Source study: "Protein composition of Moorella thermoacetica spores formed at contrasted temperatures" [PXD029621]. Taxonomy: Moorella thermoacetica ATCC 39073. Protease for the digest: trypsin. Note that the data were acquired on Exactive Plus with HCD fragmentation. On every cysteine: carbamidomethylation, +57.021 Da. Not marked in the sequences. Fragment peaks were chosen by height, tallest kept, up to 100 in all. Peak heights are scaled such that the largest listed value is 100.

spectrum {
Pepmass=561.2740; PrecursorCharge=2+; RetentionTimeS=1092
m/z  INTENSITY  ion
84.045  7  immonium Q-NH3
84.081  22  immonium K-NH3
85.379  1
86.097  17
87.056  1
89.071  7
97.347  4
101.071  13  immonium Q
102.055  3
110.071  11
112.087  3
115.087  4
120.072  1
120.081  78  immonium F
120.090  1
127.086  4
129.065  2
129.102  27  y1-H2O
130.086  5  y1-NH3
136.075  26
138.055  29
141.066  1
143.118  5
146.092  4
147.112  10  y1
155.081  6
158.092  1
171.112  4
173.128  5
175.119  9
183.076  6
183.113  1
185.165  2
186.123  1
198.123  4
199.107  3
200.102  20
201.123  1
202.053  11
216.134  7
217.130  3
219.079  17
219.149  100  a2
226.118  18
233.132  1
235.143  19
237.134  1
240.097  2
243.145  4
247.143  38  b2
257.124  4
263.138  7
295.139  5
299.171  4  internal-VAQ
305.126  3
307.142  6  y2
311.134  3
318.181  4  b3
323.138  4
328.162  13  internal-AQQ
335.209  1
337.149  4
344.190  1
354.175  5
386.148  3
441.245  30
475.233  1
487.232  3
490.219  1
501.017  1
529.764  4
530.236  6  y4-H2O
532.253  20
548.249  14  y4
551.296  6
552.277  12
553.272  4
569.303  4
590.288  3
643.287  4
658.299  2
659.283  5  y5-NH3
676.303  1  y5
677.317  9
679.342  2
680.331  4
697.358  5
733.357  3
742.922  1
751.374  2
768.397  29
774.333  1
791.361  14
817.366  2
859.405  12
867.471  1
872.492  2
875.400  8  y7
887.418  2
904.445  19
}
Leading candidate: FVAQQP[+15.9949]QCK (0.70)
Precursor neutral mass: 1120.533 Da